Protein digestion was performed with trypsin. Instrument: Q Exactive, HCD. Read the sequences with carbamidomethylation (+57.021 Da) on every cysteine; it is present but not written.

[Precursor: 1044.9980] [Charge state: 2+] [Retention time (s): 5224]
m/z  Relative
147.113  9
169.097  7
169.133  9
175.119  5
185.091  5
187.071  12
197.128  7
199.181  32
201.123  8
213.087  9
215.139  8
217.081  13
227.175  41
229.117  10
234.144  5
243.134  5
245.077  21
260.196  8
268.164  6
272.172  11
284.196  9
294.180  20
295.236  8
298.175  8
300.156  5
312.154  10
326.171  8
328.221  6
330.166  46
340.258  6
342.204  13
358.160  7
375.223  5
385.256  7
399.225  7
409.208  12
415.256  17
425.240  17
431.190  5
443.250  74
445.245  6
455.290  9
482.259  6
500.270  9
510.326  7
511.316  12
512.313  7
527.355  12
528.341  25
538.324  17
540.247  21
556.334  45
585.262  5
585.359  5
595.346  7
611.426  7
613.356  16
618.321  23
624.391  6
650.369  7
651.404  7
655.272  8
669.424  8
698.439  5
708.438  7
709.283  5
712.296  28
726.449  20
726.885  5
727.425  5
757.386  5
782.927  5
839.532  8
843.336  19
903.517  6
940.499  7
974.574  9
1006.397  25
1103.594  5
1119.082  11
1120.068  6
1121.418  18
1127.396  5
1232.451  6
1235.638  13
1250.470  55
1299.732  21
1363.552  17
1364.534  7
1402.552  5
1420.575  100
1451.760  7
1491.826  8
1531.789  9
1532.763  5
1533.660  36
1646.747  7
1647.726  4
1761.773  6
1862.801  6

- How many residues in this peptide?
  Residues: 18.

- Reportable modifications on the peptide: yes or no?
  No, there is none to report.

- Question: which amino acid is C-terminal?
  Lysine, written K.

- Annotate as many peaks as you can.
  y1 +K 147.113; y2 +F 294.180; y3 +D 409.208; y4 +M 540.247; y5 +D 655.272; y6 +G 712.296; y7 +M 843.336; y8 +Y 1006.397; y9 +D 1121.418; y10 +E 1250.470; y11 +I 1363.552; y12 +G 1420.575; y13 +L 1533.660; y14 +L 1646.747; y15 +D 1761.773; y16 +T 1862.801; b2 +IL 227.175; b3 +T 328.221; b4 +D 443.250; b5 +L 556.334; b6 +L 669.424; b8 +GI 839.532; y10-H2O 1232.451; y12-H2O 1402.552; b4-H2O 425.240; b5-H2O 538.324; b6-H2O 651.404; a2 199.181; a4 415.256; a5 528.341; LT-H2O internal 197.128; DL-CO internal 201.123; LT internal 215.139; TD internal 217.081; DL internal 229.117; IE internal 243.134; ED internal 245.077; LLG internal 284.196; GIE internal 300.156; LTD-H2O internal 312.154; LTD internal 330.166; DLL internal 342.204; IED internal 358.160; DLLG internal 399.225

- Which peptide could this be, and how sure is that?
  ILTDLLGIEDYMGDMDFK, probability 0.99

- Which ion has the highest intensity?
  m/z 1420.575 is identified as y12, representing the last 12 residues (GIEDYMGDMDFK), charge 1+.

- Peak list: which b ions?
  b2, b3, b4, b5, b6 and b8.